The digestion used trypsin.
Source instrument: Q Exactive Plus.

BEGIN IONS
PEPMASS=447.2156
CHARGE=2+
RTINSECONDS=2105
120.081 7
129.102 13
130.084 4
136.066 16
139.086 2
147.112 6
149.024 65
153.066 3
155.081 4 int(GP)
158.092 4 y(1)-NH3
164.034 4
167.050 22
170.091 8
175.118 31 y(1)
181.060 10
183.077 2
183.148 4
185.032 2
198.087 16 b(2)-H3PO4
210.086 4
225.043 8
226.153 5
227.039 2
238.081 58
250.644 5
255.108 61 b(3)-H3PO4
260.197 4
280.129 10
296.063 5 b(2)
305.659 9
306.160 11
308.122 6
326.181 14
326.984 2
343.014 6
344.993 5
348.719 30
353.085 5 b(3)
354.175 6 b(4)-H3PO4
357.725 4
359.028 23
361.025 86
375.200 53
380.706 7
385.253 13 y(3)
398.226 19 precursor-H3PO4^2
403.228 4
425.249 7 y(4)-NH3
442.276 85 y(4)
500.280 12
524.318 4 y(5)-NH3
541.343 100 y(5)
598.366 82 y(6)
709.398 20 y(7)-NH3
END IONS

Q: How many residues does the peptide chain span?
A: It contains 8 residues.

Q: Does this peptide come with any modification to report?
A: Yes, namely phosphorylation on S1.

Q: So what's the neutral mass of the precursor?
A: Computed: 892.417 Da. Method: (m/z − 1.00728) × 2.

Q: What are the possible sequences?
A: S[Phospho]QGVGPIR 99%

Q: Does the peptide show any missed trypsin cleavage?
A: No, none.

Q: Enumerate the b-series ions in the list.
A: b2 and b3.